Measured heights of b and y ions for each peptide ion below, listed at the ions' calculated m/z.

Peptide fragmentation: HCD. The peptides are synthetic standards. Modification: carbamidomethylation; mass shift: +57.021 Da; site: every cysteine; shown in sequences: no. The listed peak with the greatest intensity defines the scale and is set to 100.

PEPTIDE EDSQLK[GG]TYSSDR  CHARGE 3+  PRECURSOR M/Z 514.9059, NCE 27
175.119 (int. 9) "y1";
232.609 (int. 3) "y4(2+)";
245.077 (int. 5) "b2";
290.146 (int. 2) "y2";
314.140 (int. 6) "y5(2+)";
332.109 (int. 1) "b3";
364.664 (int. 2) "y6(2+)";
377.178 (int. 21) "y3";
458.722 (int. 1) "b7(2+)";
460.167 (int. 4) "b4";
464.210 (int. 100) "y4";
485.733 (int. 29) "y7(2+)";
542.275 (int. 11) "y8(2+)";
573.251 (int. 6) "b5";
606.304 (int. 2) "y9(2+)";
627.273 (int. 60) "y5";
649.820 (int. 8) "y10(2+)";
707.334 (int. 4) "y11(2+)";
728.321 (int. 56) "y6";
815.389 (int. 4) "b6";
916.437 (int. 3) "b7";
970.459 (int. 3) "y7"

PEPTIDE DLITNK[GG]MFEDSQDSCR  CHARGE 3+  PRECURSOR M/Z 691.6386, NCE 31
175.119 (int. 13) "y1";
229.118 (int. 100) "b2";
335.150 (int. 10) "y2";
342.202 (int. 18) "b3";
376.653 (int. 3) "y6(2+)";
422.182 (int. 48) "y3";
443.250 (int. 10) "b4";
537.209 (int. 62) "y4";
557.293 (int. 3) "b5";
665.267 (int. 33) "y5";
752.299 (int. 62) "y6";
758.811 (int. 24) "y11(2+)";
799.431 (int. 6) "b6";
815.833 (int. 14) "y12(2+)";
866.357 (int. 36) "y13(2+)";
867.326 (int. 84) "y7";
922.899 (int. 14) "y14(2+)";
930.471 (int. 6) "b7";
996.369 (int. 63) "y8";
1143.437 (int. 77) "y9";
1274.478 (int. 37) "y10"

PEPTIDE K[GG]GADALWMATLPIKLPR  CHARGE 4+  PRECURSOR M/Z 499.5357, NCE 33
175.119 (int. 3) "y1";
272.172 (int. 8) "y2";
300.167 (int. 4) "b2";
362.247 (int. 43) "y6(2+)";
371.204 (int. 8) "b3";
380.570 (int. 2) "y10(3+)";
385.256 (int. 10) "y3";
418.789 (int. 11) "y7(2+)";
428.719 (int. 2) "b7(2+)";
442.597 (int. 2) "y11(3+)";
469.313 (int. 11) "y8(2+)";
486.231 (int. 8) "b4";
504.832 (int. 58) "y9(2+)";
513.351 (int. 15) "y4";
557.268 (int. 55) "b5";
570.352 (int. 65) "y10(2+)";
626.435 (int. 7) "y5";
663.392 (int. 20) "y11(2+)";
670.352 (int. 72) "b6";
719.934 (int. 1) "y12(2+)";
723.488 (int. 100) "y6";
836.572 (int. 9) "y7";
856.431 (int. 15) "b7";
937.619 (int. 10) "y8";
1008.656 (int. 14) "y9";
1139.697 (int. 2) "y10"

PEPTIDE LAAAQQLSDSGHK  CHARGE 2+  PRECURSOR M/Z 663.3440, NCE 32
147.113 (int. 11) "y1";
185.128 (int. 100) "b2";
256.166 (int. 98) "b3";
284.172 (int. 13) "y2";
327.203 (int. 30) "b4";
341.193 (int. 10) "y3";
372.188 (int. 3) "y7(2+)";
428.225 (int. 46) "y4";
436.217 (int. 2) "y8(2+)";
455.261 (int. 15) "b5";
500.246 (int. 11) "y9(2+)";
535.765 (int. 30) "y10(2+)";
543.252 (int. 23) "y5";
571.283 (int. 44) "y11(2+)";
583.320 (int. 11) "b6";
606.802 (int. 21) "y12(2+)";
630.284 (int. 92) "y6";
696.404 (int. 5) "b7";
743.368 (int. 94) "y7";
871.427 (int. 78) "y8";
898.463 (int. 3) "b9";
999.485 (int. 52) "y9";
1070.522 (int. 52) "y10";
1141.560 (int. 45) "y11";
1179.575 (int. 3) "b12";
1212.597 (int. 8) "y12"

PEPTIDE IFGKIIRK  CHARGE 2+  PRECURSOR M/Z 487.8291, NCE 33
147.113 (int. 3) "y1";
261.160 (int. 11) "b2";
303.214 (int. 4) "y2";
318.181 (int. 2) "b3";
329.242 (int. 7) "y5(2+)";
357.753 (int. 28) "y6(2+)";
414.776 (int. 2) "b7(2+)";
416.298 (int. 14) "y3";
431.287 (int. 78) "y7(2+)";
446.276 (int. 4) "b4";
529.382 (int. 37) "y4";
559.360 (int. 3) "b5";
657.477 (int. 10) "y5";
714.498 (int. 100) "y6";
861.567 (int. 32) "y7"

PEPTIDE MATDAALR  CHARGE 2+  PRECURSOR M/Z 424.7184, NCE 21
175.119 (int. 3) "y1";
203.085 (int. 43) "b2";
288.203 (int. 2) "y2";
304.133 (int. 6) "b3";
323.680 (int. 9) "y6(2+)";
359.198 (int. 1) "y7(2+)";
359.240 (int. 7) "y3";
419.159 (int. 3) "b4";
430.277 (int. 17) "y4";
545.304 (int. 23) "y5";
646.352 (int. 100) "y6";
717.389 (int. 47) "y7"

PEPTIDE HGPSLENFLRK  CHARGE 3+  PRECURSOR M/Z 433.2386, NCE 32
147.113 (int. 6) "y1";
195.088 (int. 48) "b2";
208.653 (int. 2) "y3(2+)";
282.187 (int. 18) "y4(2+)";
303.214 (int. 18) "y2";
311.153 (int. 2) "b6(2+)";
339.208 (int. 13) "y5(2+)";
379.172 (int. 100) "b4";
403.730 (int. 5) "y6(2+)";
416.298 (int. 61) "y3";
460.272 (int. 3) "y7(2+)";
492.257 (int. 98) "b5";
503.788 (int. 3) "y8(2+)";
552.314 (int. 12) "y9(2+)";
563.366 (int. 66) "y4";
576.301 (int. 3) "b10(2+)";
580.825 (int. 12) "y10(2+)";
621.299 (int. 40) "b6";
677.409 (int. 92) "y5";
735.342 (int. 20) "b7";
806.452 (int. 35) "y6";
919.536 (int. 6) "y7";
1006.568 (int. 11) "y8"

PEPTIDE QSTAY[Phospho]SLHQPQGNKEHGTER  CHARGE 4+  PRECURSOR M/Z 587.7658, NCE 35
175.119 (int. 14) "y1";
216.098 (int. 4) "b2";
300.148 (int. 18) "y5(2+)";
304.162 (int. 1) "y2";
364.670 (int. 3) "y6(2+)";
405.209 (int. 4) "y3";
418.206 (int. 10) "y11(3+)";
428.717 (int. 6) "y7(2+)";
462.231 (int. 32) "y4";
485.739 (int. 1) "y8(2+)";
506.578 (int. 8) "y13(3+)";
514.249 (int. 14) "y9(2+)";
544.273 (int. 2) "y14(3+)";
573.284 (int. 10) "y15(3+)";
578.279 (int. 8) "y10(2+)";
599.290 (int. 52) "y5";
626.805 (int. 100) "y11(2+)";
648.618 (int. 8) "b17(3+)";
654.294 (int. 31) "y16(3+)";
677.973 (int. 21) "y17(3+)";
690.834 (int. 5) "y12(2+)";
711.655 (int. 5) "y18(3+)";
728.332 (int. 22) "y6";
740.666 (int. 2) "y19(3+)";
759.364 (int. 8) "y13(2+)";
815.906 (int. 2) "y14(2+)";
856.427 (int. 7) "y7";
859.422 (int. 4) "y15(2+)";
968.387 (int. 1) "b8";
970.470 (int. 4) "y8";
980.937 (int. 4) "y16(2+)";
1016.455 (int. 2) "y17(2+)";
1027.492 (int. 19) "y9";
1155.550 (int. 5) "y10";
1252.603 (int. 12) "y11"

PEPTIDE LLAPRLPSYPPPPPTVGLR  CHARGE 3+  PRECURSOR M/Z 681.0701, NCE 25
227.175 (int. 6) "b2";
298.213 (int. 2) "b3";
370.227 (int. 4) "y7(2+)";
418.753 (int. 18) "y8(2+)";
467.279 (int. 22) "y9(2+)";
506.303 (int. 3) "b9(2+)";
515.806 (int. 100) "y10(2+)";
554.829 (int. 10) "b10(2+)";
603.356 (int. 6) "b11(2+)";
642.393 (int. 3) "y6";
651.882 (int. 2) "b12(2+)";
739.446 (int. 13) "y7";
836.499 (int. 27) "y8";
848.535 (int. 4) "b8";
872.499 (int. 8) "y16(2+)";
908.017 (int. 12) "y17(2+)";
933.552 (int. 41) "y9";
1011.599 (int. 73) "b9";
1030.604 (int. 6) "y10";
1108.651 (int. 4) "b10"

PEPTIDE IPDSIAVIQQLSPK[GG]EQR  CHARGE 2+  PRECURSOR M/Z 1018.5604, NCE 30
175.119 (int. 10) "y1";
211.144 (int. 5) "b2";
303.178 (int. 19) "y2";
326.171 (int. 7) "b3";
413.203 (int. 48) "b4";
432.220 (int. 12) "y3";
526.287 (int. 29) "b5";
597.324 (int. 41) "b6";
696.393 (int. 78) "b7";
771.411 (int. 95) "y5";
809.477 (int. 27) "b8";
858.443 (int. 97) "y6";
937.535 (int. 11) "b9";
962.018 (int. 22) "y16(2+)";
971.527 (int. 55) "y7";
1065.594 (int. 22) "b10";
1099.585 (int. 57) "y8";
1178.678 (int. 10) "b11";
1227.644 (int. 100) "y9";
1265.710 (int. 8) "b12";
1340.728 (int. 90) "y10";
1439.797 (int. 38) "y11";
1510.834 (int. 39) "y12"